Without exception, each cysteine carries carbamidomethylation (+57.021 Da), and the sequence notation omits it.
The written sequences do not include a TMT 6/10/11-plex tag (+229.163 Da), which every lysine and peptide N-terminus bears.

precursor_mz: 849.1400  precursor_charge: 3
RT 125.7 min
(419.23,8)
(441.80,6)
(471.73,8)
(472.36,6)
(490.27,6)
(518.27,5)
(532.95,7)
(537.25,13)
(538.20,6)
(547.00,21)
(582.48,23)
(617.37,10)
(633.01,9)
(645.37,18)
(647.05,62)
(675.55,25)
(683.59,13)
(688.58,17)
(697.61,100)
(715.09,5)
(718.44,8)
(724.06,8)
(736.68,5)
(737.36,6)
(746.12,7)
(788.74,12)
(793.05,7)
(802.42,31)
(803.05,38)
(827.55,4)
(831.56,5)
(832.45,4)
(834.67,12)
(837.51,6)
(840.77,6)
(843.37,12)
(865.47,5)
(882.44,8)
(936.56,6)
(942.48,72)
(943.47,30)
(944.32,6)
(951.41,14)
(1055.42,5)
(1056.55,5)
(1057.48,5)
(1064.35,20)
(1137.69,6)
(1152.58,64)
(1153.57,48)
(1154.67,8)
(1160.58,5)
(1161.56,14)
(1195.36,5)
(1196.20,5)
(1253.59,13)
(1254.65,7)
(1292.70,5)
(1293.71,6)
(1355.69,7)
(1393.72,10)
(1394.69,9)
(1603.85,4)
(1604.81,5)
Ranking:
1. SRPSPQPLAETPIPSLPEFPR (prob. 0.99)
Formula: C113[13C]4H186N29[15N]O33
Mass error: +3.1 ppm
Bond coverage: 11 of 20
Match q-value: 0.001
Organism: Homo sapiens
Observed mass: 2544.398 Da
Termini: one end was not made by the enzyme
Residues the ladder does not order: S1-Q6, P14-L16, P17-E18, P20-R21
Ion assignments: [(419.23, "y3"), (441.80, "b6^2"), (471.73, "y8^2"), (490.27, "b7^2"), (547.00, "b8^2"), (582.48, "b9^2"), (645.37, "y5"), (647.05, "b10^2"), (688.58, "b11-H2O^2"), (697.61, "b11^2"), (718.44, "y13-H2O^2"), (746.12, "b12^2"), (802.42, "b13^2"), (843.37, "prec-H2O^3"), (865.47, "b6-NH3"), (882.44, "b6"), (942.48, "y8"), (943.47, "y8 iso1"), (951.41, "b16^2"), (1064.35, "b18^2"), (1137.69, "b19^2"), (1152.58, "y10"), (1153.57, "y10 iso1"), (1253.59, "y11"), (1254.65, "y11 iso1"), (1292.70, "b10"), (1393.72, "b11"), (1394.69, "b11 iso1"), (1603.85, "b13"), (1604.81, "b13 iso1")]

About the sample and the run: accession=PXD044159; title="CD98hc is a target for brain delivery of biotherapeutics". Sample organism: Homo sapiens. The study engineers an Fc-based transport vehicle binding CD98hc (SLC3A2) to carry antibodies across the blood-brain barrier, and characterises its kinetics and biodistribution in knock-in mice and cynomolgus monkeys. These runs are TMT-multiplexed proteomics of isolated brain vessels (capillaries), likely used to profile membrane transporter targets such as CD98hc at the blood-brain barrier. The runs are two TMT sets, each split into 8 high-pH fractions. Protein digestion was performed with trypsin. The instrument in this experiment was Orbitrap Fusion; ions were fragmented by CID. Low-resolution MS/MS; allow 0.5 m/z on fragment masses.